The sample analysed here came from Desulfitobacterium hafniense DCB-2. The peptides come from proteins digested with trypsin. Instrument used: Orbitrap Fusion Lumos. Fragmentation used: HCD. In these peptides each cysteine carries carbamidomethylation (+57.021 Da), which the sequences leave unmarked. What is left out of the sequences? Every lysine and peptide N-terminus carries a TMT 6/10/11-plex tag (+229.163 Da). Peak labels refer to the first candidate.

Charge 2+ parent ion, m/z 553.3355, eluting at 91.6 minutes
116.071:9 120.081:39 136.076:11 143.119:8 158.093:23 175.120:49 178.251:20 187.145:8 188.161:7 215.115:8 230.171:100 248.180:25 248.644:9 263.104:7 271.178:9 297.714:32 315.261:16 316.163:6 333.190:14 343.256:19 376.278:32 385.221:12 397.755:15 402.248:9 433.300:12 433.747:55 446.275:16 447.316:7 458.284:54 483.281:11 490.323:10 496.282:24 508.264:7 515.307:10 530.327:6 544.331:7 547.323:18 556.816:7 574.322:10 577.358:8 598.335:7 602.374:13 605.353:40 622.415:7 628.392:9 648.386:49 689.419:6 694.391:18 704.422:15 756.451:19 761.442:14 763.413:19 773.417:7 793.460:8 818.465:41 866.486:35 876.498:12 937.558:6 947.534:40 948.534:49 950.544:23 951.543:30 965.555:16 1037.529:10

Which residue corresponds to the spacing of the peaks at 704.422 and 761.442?
For a gap of 57.020, the match is glycine (G), with residue mass 57.021.

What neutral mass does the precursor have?
Mass (neutral) 1104.656 Da, computed as (m/z − 1.00728) × 2.

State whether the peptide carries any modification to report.
No, none to report.

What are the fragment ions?
120.081  immonium F
158.093  y1-NH3
175.120  y1
230.171  cleaved tag
271.178  y2-NH3
315.261  a1
343.256  b1
385.221  y4-NH3
402.248  y4
458.284  b2
544.331  p-H2O++
577.358  a3
605.353  b3
648.386  y6
704.422  b4
761.442  b5
763.413  y7
818.465  b6

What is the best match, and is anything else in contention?
IDFVGGIR
Confidence: high, 99%